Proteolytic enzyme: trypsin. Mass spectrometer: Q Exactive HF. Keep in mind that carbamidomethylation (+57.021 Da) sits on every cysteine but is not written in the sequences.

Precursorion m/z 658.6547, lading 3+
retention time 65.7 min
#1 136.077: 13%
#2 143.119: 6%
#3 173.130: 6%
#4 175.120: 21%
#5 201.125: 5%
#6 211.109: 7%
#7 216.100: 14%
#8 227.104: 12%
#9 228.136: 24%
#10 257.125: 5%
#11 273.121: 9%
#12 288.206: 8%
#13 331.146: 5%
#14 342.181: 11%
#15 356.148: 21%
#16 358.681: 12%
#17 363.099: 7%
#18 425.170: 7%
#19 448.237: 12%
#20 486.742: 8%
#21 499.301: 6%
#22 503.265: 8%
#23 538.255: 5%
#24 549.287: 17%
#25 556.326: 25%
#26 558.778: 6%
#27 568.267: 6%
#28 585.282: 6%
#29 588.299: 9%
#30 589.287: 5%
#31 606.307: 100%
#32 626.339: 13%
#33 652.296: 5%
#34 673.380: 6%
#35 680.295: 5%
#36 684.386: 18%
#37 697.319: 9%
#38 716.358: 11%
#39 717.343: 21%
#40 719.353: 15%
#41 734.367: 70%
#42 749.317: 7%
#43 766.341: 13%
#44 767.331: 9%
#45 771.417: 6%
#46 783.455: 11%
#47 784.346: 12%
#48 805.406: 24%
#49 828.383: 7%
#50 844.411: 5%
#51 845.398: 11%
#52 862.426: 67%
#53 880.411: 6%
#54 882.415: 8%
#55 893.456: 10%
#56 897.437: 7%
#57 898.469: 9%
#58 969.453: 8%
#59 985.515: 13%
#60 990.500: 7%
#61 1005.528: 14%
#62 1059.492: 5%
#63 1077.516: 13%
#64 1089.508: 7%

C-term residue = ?
Arginine (R).

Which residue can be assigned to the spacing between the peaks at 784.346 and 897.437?
Between the peaks lies a gap of 113.091, matching leucine or isoleucine (L/I), for which the residue mass is 113.084.

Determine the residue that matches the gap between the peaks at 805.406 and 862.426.
A difference of 57.020 is observed; it matches glycine (G), residue mass 57.021.

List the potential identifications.
* LNNPEESISQGAQGTCIR, 99%

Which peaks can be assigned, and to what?
y1 = 175.120; y2 = 288.206; y3 = 448.237; y4 = 549.287; y5 = 606.307; y6 = 734.367; y7 = 805.406; y8 = 862.426; y10 = 1077.516; b2 = 228.136; b3 = 342.181; b6 = 697.319; b7 = 784.346; b8 = 897.437; y5-18 = 588.299; y6-18 = 716.358; y6-17 = 717.343; y6-18(2+) = 358.681; y8-18 = 844.411; y8-17 = 845.398; y9-18(2+) = 486.742; b2-17 = 211.109; b6-17 = 680.295; b7-18 = 766.341; b7-17 = 767.331; b8-17 = 880.411; int SI-28 = 173.130; int SI = 201.125; int SQ = 216.100; int PE = 227.104; int QGA = 257.125; int SQG = 273.121; int PEE = 356.148

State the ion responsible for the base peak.
What appears at m/z 606.307 is y5, namely the last 5 residues (GTCIR), charge 1+.

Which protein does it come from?
Secreted protein, putative (IscW_ISCW024710, B7Q5W0, Ixodes scapularis), residues 77 to 94.